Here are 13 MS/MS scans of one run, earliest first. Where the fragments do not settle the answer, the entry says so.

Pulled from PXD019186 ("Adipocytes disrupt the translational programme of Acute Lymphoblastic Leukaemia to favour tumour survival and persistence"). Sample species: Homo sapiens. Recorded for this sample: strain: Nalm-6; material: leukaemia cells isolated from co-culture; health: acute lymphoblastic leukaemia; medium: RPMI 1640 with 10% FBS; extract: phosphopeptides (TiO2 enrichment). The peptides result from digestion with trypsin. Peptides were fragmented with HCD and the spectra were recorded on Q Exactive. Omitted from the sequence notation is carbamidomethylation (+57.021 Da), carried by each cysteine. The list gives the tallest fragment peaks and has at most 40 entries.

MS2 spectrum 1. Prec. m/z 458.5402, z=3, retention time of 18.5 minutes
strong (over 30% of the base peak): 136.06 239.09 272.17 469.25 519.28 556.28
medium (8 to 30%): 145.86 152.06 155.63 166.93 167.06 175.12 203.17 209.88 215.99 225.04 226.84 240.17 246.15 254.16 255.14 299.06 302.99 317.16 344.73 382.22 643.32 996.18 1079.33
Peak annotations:
y1 +R 175.12
y2 +P 272.17
b2 +RP 254.16
b3 +Q 382.22
b4 +H 519.28
b5(2+) +N 317.16
y2-NH3 255.14
y5-H3PO4 469.25
y6-H3PO4 556.28
y7-H3PO4 643.32
Peptide: RPQHNSSGAS(ph)PR - almost certain, 99%
Mass error: -0.7 ppm; Explained intensity: 53%; Bonds covered: 6 of 11; Measured neutral mass: 1372.599 Da; Stretches of unproven order: R1-P2, S6-S10

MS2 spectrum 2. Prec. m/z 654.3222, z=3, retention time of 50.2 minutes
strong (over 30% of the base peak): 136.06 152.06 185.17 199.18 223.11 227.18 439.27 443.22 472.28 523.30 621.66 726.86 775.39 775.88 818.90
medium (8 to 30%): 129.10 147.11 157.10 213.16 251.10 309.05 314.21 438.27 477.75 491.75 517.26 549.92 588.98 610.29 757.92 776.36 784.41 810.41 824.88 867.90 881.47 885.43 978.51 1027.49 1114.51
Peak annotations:
y5 523.30
y16(3+) 549.92
y17(2+) +S 867.90
b2 +II 227.18
b3 +S 314.21
y15-H3PO4(2+) 726.86
y16-H3PO4(2+) 775.39
y17-H3PO4(2+) 818.90
a2 199.18
precursor-H3PO4(3+) 621.66
Peptide: IISPGSSTPSSTRS(ph)PPPGR - less likely, 20%; alternatively IISPGSST(ph)PSSTRSPPPGR - less likely, 10%; alternatively IISPGSS(ph)TPSSTRSPPPGR - less likely, 10%; alternatively IISPGS(ph)STPSSTRSPPPGR - less likely, 5%
The fragments leave the site open.
Measured neutral mass: 1959.945 Da

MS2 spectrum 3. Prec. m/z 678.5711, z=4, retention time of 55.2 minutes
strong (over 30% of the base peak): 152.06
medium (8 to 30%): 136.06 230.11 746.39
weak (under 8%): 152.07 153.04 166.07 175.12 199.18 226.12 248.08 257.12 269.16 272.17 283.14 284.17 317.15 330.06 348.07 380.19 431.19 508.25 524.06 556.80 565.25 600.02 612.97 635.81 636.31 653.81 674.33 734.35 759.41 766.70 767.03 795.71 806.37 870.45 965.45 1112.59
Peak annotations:
y2 +HK 284.17
y7 759.41
y10 +PQQ 1112.59
y10(2+) 556.80
y14(2+) 746.39
b4 431.19
y8-NH3 870.45
Peptide: SSQQPST(ph)PQQAPPGQPQQGTFVAHK - about even, 40%; alternatively SSQQPS(ph)TPQQAPPGQPQQGTFVAHK - less likely, 20%
The fragments leave the site open.
Measured neutral mass: 2710.255 Da

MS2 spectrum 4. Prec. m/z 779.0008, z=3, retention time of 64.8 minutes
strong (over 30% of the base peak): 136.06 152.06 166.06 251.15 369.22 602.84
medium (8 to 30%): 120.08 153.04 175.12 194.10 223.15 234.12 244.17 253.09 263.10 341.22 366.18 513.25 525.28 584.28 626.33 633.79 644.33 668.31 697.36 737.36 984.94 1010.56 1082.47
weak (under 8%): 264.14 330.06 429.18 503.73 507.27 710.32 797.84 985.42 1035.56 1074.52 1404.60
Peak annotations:
y1 +R 175.12
y3 +PP 369.22
y6 +TSS 644.33
y17(2+) 985.42
b2 +LH 251.15
b3 +D 366.18
b4 +F 513.25
b5 +L 626.33
b6 +A 697.36
b11(2+) 633.79
y5-H2O 525.28
b12-H3PO4(2+) 668.31
a2 223.15
internal-HD 253.09
internal-DF 263.10
Imm-F 120.08
Peptide: LHDFLAHSSEES(ph)EETSSPPR - about even, 60%; alternatively LHDFLAHSSEESEETSS(ph)PPR - less likely, 20%; alternatively LHDFLAHSSEESEETS(ph)SPPR - less likely, 5%; alternatively LHDFLAHS(ph)SEESEETSSPPR - less likely, 5%
The fragments leave the site open.
Measured neutral mass: 2333.981 Da

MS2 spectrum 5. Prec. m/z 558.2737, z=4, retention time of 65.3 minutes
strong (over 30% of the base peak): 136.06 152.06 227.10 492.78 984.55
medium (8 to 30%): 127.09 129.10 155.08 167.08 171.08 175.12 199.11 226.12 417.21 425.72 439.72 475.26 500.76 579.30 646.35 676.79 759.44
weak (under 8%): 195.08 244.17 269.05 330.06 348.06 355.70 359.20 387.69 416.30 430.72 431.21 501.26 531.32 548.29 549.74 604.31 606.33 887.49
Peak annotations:
y1 +R 175.12
y3 +IK 416.30
y4 +D 531.32
y5 +D 646.35
y6 +L 759.44
y7 +Q 887.49
y8 +P 984.55
y8(2+) 492.78
b2 +TS(ph) 269.05
y9-H2O(2+) 548.29
b2-H3PO4 171.08
Peptide: TS(ph)PLKDNPSPEPQLDDIKR - more likely than not, 65%; alternatively TSPLKDNPS(ph)PEPQLDDIKR - less likely, 15%; alternatively T(ph)SPLKDNPSPEPQLDDIKR - less likely, 5%
The fragments leave the site open.
Measured neutral mass: 2229.066 Da

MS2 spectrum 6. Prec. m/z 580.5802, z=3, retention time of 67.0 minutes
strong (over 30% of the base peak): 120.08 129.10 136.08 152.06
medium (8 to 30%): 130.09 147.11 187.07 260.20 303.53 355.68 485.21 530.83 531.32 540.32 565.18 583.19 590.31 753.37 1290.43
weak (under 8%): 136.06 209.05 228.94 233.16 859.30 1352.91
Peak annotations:
y1 +K 147.11
y2 +I 260.20
y5 +SEN 590.31
y6 +Y 753.37
b5 583.19
b7 +FE 859.30
y1-H2O 129.10
y1-NH3 130.09
b5-H3PO4 485.21
b5-H2O 565.18
Imm-F 120.08
Imm-Y 136.08
Peptide: RDS(ph)GSFEQYSENIK - more likely than not, 80%; alternatively RDSGS(ph)FEQYSENIK - less likely, 5%
The fragments leave the site open.
Measured neutral mass: 1738.719 Da

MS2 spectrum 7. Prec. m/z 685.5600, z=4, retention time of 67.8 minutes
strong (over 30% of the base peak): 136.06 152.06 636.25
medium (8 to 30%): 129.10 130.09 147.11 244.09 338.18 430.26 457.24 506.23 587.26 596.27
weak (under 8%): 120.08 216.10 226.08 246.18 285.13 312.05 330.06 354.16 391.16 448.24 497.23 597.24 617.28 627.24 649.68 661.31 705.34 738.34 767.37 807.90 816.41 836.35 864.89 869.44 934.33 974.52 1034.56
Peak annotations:
y1 +K 147.11
y2 +V 246.18
y4 +PS 430.26
y8(2+) 506.23
b2 +NE 244.09
b3 +F 391.16
b15(2+) 864.89
y1-H2O 129.10
y1-NH3 130.09
y8-H3PO4(2+) 457.24
y8-H2O(2+) 497.23
b2-H2O 226.08
b5-H3PO4 597.24
a2 216.10
Imm-F 120.08
Peptide: NEFHS(ph)PIGLTRPSPDERES(ph)PSVK - more likely than not, 65%; alternatively NEFHSPIGLTRPS(ph)PDERES(ph)PSVK - less likely, 15%
The fragments leave the site open.
Measured neutral mass: 2738.211 Da

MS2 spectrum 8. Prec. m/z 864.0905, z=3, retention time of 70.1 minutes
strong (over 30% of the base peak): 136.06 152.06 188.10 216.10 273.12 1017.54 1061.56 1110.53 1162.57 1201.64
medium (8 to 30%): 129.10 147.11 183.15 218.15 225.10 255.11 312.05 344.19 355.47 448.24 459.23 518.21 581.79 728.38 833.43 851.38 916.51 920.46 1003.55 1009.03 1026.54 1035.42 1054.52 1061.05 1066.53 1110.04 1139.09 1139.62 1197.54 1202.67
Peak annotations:
y1 +K 147.11
y9 916.51
y10 +S 1003.55
y12 +PT 1201.64
y21(2+) 1066.53
y22(2+) +S 1110.04
b2 +NT 216.10
b3 +G 273.12
b11 1054.52
y1-H2O 129.10
y21-H3PO4(2+) 1017.54
y22-H3PO4(2+) 1061.05
y24-H3PO4(2+) 1139.09
b3-H2O 255.11
a2 188.10
a11 1026.54
Peptide: NTGVSPASRPSPGT(ph)PTSPSNLTSGLK - about even, 60%; alternatively NTGVSPASRPS(ph)PGTPTSPSNLTSGLK - less likely, 25%
The fragments leave the site open.
Measured neutral mass: 2589.250 Da

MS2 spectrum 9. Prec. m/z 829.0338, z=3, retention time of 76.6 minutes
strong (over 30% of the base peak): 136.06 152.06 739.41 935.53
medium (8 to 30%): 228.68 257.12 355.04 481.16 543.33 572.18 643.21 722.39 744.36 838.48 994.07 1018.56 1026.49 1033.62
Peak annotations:
y7 739.41
y15(2+) 744.36
b5 572.18
b6 +A 643.21
y7-NH3 722.39
internal-GAQ 257.12
Peptide: (pyro)-QENCGAQQVPAGPGTST(ph)PPSSPVR - less likely, 35%; alternatively (pyro)-QENCGAQQVPAGPGTS(ph)TPPSSPVR - less likely, 15%; alternatively (pyro)-QENCGAQQVPAGPGT(ph)STPPSSPVR - less likely, 10%
The fragments leave the site open.
Measured neutral mass: 2484.080 Da

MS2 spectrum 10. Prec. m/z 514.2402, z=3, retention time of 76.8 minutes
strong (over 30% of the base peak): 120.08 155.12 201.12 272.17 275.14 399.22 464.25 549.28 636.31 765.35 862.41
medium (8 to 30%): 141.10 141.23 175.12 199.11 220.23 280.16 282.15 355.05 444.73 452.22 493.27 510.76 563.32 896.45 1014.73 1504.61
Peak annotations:
y1 +R 175.12
y3 +NY 452.22
y4 +P 549.28
y4(2+) 275.14
y5 +S 636.31
y6 +E 765.35
y7 +P 862.41
b2 +SL 201.12
b4 +PT 399.22
b3-H2O 280.16
internal-PT 199.11
Peptide: SLPTT(ph)VPESPNYR - about even, 55%; alternatively SLPT(ph)TVPESPNYR - less likely, 35%; alternatively S(ph)LPTTVPESPNYR - less likely, 5%
The fragments leave the site open.
Measured neutral mass: 1539.699 Da

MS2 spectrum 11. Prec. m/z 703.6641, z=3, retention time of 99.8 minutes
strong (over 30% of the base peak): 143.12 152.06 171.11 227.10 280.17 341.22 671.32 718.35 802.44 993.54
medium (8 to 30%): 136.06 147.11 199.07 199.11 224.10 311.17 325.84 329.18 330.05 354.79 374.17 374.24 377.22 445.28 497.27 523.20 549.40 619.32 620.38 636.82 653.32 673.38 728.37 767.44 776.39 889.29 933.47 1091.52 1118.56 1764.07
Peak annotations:
y1 +K 147.11
y4 +GAV 374.24
y5 +A 445.28
y7 +EV 673.38
y8 +E 802.44
y9 +M 933.47
y11 +GQ 1118.56
y13(2+) +PG 636.82
b2 +VA 171.11
b4 +AS 329.18
y14-H3PO4(2+) 671.32
y16-H3PO4(2+) 776.39
b4-H2O 311.17
a2 143.12
Peptide: VAASMPLS(ph)PGGQMEEVAGAVK - almost certain, 99%
Mass error: +1.0 ppm; Explained intensity: 41%; Bonds covered: 10 of 20; Measured neutral mass: 2107.970 Da; Stretches of unproven order: V1-A2, A3-S4, M5-S8, P9-G10, G11-Q12, E15-V16, G18-V20

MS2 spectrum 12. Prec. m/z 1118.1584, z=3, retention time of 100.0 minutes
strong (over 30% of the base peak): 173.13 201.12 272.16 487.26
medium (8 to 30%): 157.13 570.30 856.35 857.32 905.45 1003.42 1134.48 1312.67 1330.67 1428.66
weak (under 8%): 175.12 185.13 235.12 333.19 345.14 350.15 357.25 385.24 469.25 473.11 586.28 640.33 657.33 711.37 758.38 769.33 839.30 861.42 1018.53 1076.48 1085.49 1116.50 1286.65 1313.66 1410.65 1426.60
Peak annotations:
y1 +R 175.12
y3 +GT 333.19
y5 +PG 487.26
y7 +TT(ph) 769.33
y8 +S 856.35
y9 +F 1003.42
y10 +L 1116.50
y14 1428.66
b2 +TV 201.12
b3 +A 272.16
b4 +I 385.24
y5-H2O 469.25
y6-H3PO4 570.30
y8-H3PO4 758.38
y9-H3PO4 905.45
y10-H3PO4 1018.53
y14-H3PO4 1330.67
y14-H2O 1410.65
b7-H2O 640.33
b8-H2O 711.37
a2 173.13
a4 357.25
precursor-H3PO4(3+) 1085.49
internal-AI-CO 157.13
internal-AI 185.13
internal-PH 235.12
internal-SDAA 345.14
internal-PHD 350.15
Peptide: TVAISDAAQLPHDYCTT(ph)PGGTLFSTT(ph)PGGTR - about even, 40%; alternatively TVAISDAAQLPHDY(ph)CTTPGGTLFSTT(ph)PGGTR - less likely, 20%; alternatively TVAIS(ph)DAAQLPHDYCTTPGGTLFSTT(ph)PGGTR - less likely, 10%; alternatively TVAISDAAQLPHDYCT(ph)TPGGTLFSTT(ph)PGGTR - less likely, 10%
The fragments leave the site open.
Measured neutral mass: 3351.453 Da

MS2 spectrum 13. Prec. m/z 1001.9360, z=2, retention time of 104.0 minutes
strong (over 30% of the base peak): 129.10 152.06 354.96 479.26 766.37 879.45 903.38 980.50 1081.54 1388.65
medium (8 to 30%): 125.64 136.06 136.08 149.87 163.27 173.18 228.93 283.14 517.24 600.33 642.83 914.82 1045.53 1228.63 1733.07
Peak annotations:
y4 479.26
y7 +GTE 766.37
y8 +L 879.45
y9 +T 980.50
y11 +FT 1228.63
y12 +C 1388.65
y1-H2O 129.10
b5-H3PO4 517.24
Imm-Y 136.08
Peptide: YAS(ph)NVCFTTLGTEFGQK - highly likely, 90%
Mass error: +1.5 ppm; Explained intensity: 45%; Bonds covered: 6 of 16; Measured neutral mass: 2001.857 Da; Stretches of unproven order: Y1-V5, F7-T8, G11-E13, F14-K17